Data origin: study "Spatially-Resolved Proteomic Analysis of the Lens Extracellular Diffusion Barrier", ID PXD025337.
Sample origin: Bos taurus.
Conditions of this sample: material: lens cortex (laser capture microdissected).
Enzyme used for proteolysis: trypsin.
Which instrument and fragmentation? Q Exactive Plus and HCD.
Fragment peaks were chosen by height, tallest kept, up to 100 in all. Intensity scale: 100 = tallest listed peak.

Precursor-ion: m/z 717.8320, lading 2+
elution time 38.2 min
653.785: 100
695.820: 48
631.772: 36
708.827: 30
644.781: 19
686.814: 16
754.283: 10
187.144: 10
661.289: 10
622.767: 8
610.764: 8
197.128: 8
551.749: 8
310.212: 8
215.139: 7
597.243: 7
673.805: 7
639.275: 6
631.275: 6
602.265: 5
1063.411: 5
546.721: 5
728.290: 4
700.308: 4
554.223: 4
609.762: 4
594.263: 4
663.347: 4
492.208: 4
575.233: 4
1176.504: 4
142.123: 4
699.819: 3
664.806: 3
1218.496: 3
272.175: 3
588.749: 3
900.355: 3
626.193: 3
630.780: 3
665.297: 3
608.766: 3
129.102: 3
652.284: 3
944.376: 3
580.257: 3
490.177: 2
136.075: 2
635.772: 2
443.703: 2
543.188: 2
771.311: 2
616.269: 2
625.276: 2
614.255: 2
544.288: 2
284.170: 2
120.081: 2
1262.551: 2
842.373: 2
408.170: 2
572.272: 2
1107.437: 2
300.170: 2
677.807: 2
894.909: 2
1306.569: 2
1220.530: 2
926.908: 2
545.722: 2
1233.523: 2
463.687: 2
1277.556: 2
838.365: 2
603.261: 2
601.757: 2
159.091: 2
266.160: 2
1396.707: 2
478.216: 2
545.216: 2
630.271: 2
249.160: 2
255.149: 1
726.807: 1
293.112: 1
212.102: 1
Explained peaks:
ion	m/z
Imm-F	120.081
y1-H2O	129.102
Imm-Y	136.075
a2	187.144
b2-H2O	197.128
b2	215.139
b3-H2O	310.212
y8-H2O++	463.687
y9-H2O++	545.216
y9-H2O++ M+1	545.722
y9++	554.223
y10-H2O++	601.757
y10++	610.764
y11-H2O++	652.284
y11++	661.289
y6	663.347
prec-H2O++	708.827
y8	944.376
y9	1107.437
y10	1220.530
Putative peptide: ITLYENPNFTGK with a calcium ion in place of two protons (+37.947 Da); the site is not settled (0.40)